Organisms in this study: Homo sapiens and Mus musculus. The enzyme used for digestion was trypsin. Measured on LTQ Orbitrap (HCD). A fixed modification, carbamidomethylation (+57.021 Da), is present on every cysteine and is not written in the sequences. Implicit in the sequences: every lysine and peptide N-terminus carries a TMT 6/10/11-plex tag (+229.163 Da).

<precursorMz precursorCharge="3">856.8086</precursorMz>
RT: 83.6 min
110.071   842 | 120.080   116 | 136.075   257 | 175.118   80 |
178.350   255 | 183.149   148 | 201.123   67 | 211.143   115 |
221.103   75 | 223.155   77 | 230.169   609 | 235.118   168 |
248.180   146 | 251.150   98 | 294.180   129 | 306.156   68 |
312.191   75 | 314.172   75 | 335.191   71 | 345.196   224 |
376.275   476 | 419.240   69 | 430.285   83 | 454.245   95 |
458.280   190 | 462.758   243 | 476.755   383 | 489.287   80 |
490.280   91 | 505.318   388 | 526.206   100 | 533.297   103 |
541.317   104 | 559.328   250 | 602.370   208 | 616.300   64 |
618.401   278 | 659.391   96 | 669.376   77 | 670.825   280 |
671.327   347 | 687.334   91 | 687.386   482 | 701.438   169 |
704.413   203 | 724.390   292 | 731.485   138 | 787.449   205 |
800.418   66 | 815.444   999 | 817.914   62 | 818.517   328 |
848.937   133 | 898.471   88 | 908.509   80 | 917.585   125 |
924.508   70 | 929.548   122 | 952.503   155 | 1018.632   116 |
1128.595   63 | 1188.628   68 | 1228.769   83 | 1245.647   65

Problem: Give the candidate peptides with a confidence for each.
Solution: DITQQHLCDPLTVSLIEK - 0.99

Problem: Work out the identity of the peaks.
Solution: 376.275 is y1; 505.318 is y2; 618.401 is y3; 731.485 is y4; 818.517 is y5; 917.585 is y6; 1018.632 is y7; 1228.769 is y9; 345.196 is b1; 458.280 is b2; 559.328 is b3; 687.386 is b4; 815.444 is b5; 952.503 is b6; 476.755 is b6^2; 533.297 is b7^2; 670.825 is b9^2; 541.317 is b3-H2O; 669.376 is b4-H2O; 430.285 is a2; 659.391 is a4; 787.449 is a5; 924.508 is a6; 183.149 is int(PL-CO); 201.123 is int(TV); 211.143 is int(PL); 223.155 is int(HL-CO); 251.150 is int(HL); 294.180 is int(PLT-H2O); 312.191 is int(PLT); 526.206 is int(HLCD); 110.071 is immonium H; 230.169 is tag ion; 671.327 is b9^2 isotope
Likely co-fragmented peptide: TTGIVLDSGDGVTHNVPIYEGYALPHAIMR [z=4] - 175.118 is y1; 419.240 is y3; 489.287 is b3; 490.280 is y4; 602.370 is b4; 701.438 is b5; 724.390 is y6; 908.509 is y8; 929.548 is b7; 1128.595 is y10; 1188.628 is b10; 1245.647 is b11